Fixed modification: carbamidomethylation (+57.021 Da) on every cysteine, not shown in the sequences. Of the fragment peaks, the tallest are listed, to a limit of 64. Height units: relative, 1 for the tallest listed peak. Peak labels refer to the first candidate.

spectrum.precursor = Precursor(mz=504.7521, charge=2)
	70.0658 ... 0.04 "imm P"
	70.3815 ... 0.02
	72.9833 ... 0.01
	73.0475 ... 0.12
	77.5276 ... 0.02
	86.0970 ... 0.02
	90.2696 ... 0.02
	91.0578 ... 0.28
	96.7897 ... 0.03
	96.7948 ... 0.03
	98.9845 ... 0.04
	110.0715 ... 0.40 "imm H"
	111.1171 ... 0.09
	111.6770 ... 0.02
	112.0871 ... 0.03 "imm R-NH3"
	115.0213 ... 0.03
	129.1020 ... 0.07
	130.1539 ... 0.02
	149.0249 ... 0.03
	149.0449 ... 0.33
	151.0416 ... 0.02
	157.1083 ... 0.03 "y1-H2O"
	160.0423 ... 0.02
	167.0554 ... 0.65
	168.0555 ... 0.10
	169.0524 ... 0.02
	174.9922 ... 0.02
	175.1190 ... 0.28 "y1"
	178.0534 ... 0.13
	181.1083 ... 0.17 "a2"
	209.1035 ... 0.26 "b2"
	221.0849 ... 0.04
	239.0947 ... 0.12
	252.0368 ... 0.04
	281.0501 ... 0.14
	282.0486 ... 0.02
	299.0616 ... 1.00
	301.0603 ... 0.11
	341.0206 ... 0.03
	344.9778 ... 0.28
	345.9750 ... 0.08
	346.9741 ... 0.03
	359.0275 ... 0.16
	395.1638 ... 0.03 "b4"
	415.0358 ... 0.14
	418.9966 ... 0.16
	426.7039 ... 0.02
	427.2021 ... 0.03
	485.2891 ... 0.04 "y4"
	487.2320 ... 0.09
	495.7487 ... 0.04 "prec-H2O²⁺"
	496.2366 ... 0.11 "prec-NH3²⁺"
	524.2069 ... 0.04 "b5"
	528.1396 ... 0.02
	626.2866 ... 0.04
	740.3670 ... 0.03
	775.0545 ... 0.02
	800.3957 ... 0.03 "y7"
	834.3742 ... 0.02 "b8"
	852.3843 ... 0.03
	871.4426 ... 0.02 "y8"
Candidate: HAGEEPGRR
Assignment confidence: almost certain, 98%
Modified residues: none
Calculated monoisotopic mass: 1007.4897 Da
Error: -0.0 ppm
Explained intensity: 24%
Bond coverage: 5 of 8
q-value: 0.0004
Neutral mass: 1007.490 Da
Order taken from the database: G3-E4, P6-R8

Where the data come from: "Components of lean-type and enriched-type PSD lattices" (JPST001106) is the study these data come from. Sample details: organism: Rattus norvegicus. Proteolysis was carried out with trypsin. Recorded with HCD fragmentation (instrument: Q Exactive).